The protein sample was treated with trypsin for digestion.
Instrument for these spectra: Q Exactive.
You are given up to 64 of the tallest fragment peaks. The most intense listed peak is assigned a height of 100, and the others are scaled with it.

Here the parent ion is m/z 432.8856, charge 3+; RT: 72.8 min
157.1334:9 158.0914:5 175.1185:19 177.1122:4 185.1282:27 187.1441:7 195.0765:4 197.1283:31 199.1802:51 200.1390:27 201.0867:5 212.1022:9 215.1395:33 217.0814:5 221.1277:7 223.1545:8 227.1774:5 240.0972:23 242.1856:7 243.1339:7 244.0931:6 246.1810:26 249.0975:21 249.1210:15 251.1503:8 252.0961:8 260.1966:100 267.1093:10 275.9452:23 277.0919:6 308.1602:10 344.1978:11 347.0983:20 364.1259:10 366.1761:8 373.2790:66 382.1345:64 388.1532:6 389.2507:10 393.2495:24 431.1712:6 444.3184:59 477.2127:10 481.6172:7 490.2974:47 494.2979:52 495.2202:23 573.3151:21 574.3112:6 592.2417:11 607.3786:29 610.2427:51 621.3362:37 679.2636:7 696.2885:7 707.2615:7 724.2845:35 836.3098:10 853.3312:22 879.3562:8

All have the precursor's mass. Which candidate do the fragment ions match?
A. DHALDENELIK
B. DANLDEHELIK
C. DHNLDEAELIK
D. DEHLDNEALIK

The answer is D. Matches (b and y ions) = 3 for A, 3 for B, 4 for C and 9 for D.

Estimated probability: 0.99
Fragment assignments: 187.1441: y3++, 217.0814: a2, 242.1856: y2-H2O, 260.1966: y2, 364.1259: b3-H2O, 366.1761: internal HLD, 373.2790: y3, 382.1345: b3, 444.3184: y4, 477.2127: b4-H2O, 495.2202: b4, 592.2417: b5-H2O, 610.2427: b5, 707.2615: b6-NH3, 724.2845: b6, 836.3098: b7-NH3, 853.3312: b7